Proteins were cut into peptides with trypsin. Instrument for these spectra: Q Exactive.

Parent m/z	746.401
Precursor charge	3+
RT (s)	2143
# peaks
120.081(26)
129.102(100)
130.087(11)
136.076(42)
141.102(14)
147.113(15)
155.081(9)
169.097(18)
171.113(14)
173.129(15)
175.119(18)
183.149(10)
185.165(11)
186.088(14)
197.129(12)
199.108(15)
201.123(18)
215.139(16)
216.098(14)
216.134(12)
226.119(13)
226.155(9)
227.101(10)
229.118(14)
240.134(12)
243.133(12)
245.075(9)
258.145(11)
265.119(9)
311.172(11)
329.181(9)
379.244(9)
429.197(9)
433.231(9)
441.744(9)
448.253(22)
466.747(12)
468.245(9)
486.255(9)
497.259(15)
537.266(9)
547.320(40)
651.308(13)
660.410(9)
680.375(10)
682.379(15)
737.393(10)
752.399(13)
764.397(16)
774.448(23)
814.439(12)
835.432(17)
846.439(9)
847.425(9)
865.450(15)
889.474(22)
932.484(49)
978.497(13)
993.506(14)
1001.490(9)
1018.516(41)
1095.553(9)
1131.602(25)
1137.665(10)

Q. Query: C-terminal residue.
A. That is arginine (R).

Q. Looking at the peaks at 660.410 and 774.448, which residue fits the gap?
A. The two peaks differ by 114.038; this matches asparagine (N), residue mass 114.043.

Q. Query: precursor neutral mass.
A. Take the m/z, subtract 1.00728, multiply what remains by 3, and you get 2236.181 Da.

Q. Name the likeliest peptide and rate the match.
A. KHISDVGQQLIEDNIVSVSR [0.99]

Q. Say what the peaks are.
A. 175.119 (y1); 379.244 (b3); 433.231 (b8^2+); 448.253 (y4); 497.259 (b9^2+); 547.320 (y5); 660.410 (y6); 680.375 (b6); 737.393 (b7); 774.448 (y7); 865.450 (b8); 889.474 (y8); 993.506 (b9); 1001.490 (y9-NH3); 1018.516 (y9); 1131.602 (y10)

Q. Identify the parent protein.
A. 26S proteasome regulatory subunit (AA0117_g7388, A0A177DEF0, Alternaria alternata), residues 285 to 304.

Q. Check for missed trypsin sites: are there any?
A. 1 skipped, after K1.

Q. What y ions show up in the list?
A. y1, y4, y5, y6, y7, y8, y9 and y10.